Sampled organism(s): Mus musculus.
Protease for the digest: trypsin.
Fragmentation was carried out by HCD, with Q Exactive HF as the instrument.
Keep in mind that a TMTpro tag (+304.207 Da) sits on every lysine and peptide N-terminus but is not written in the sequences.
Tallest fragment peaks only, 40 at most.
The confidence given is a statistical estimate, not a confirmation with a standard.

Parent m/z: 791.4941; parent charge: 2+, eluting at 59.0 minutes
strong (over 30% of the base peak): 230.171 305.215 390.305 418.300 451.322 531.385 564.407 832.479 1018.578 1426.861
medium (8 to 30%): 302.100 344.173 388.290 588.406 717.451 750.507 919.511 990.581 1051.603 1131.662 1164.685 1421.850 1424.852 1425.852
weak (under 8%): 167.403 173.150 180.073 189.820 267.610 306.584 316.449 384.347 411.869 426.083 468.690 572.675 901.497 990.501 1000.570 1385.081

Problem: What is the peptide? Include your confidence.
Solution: ILGEDSVLK, probability 99%

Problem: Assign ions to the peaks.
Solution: internal GED at 302.100 | cleaved tag at 305.215 | a1 at 390.305 | b1 at 418.300 | y1 at 451.322 | b2 at 531.385 | y2 at 564.407 | b3 at 588.406 | b4 at 717.451 | y4 at 750.507 | b5 at 832.479 | b6-H2O at 901.497 | b6 at 919.511 | a7 at 990.581 | b7-H2O at 1000.570 | b7 at 1018.578 | y7 at 1051.603 | b8 at 1131.662 | y8 at 1164.685

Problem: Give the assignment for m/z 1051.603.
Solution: m/z 1051.603 = y7; the last 7 residues (GEDSVLK), charge 1+.

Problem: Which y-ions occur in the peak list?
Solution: y1, y2, y4, y7 and y8.

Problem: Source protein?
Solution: ATP-binding cassette sub-family D member 2 (Abcd2, Q61285), residues 724 to 732 (shared; other genes: 1).

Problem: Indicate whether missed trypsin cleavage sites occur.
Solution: No missed sites.